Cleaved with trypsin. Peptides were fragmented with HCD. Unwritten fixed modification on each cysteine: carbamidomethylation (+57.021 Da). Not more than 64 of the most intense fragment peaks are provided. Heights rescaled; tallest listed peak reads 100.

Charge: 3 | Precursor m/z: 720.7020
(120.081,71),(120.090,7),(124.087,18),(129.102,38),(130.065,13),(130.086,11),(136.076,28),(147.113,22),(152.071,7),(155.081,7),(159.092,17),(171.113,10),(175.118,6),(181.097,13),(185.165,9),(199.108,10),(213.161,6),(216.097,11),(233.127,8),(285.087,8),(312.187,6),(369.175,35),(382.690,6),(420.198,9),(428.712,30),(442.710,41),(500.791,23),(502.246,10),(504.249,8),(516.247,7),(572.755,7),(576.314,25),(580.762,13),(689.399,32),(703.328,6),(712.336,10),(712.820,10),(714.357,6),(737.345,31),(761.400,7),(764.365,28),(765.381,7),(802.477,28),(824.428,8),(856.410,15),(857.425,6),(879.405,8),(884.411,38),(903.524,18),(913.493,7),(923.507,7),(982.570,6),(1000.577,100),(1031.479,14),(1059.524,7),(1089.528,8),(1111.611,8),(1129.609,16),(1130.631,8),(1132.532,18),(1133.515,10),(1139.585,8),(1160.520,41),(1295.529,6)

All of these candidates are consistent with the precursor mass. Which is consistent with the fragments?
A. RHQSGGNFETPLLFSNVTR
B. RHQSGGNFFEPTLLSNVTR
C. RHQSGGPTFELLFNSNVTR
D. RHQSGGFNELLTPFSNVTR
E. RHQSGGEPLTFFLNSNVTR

RHQSGGNFFEPTLLSNVTR (B). b and y ion matches: 6 for A, 16 for B, 2 for C, 4 for D and 2 for E.

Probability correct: 0.99
Ion assignments: {"y(9)": 1000.577, "F immonium": 120.081, "b(8)²⁺": 442.710, "b(10)": 1160.520, "b(8)": 884.411, "b(7)²⁺": 369.175, "y(6)": 689.399, "b(7)": 737.345, "y(7)": 802.477, "y(5)": 576.314, "y(9)²⁺": 500.791, "y(8)": 903.524, "a(10)": 1132.532, "y(10)": 1129.609, "a(8)": 856.410, "b(9)": 1031.479, "internal PT-H2O": 181.097, "b(10)²⁺": 580.762, "internal QS": 216.097, "internal PT": 199.108, "internal PT-CO": 171.113, "y(10)-H2O": 1111.611, "b(9)²⁺": 516.247, "y(9)-H2O": 982.570, "y(1)": 175.118}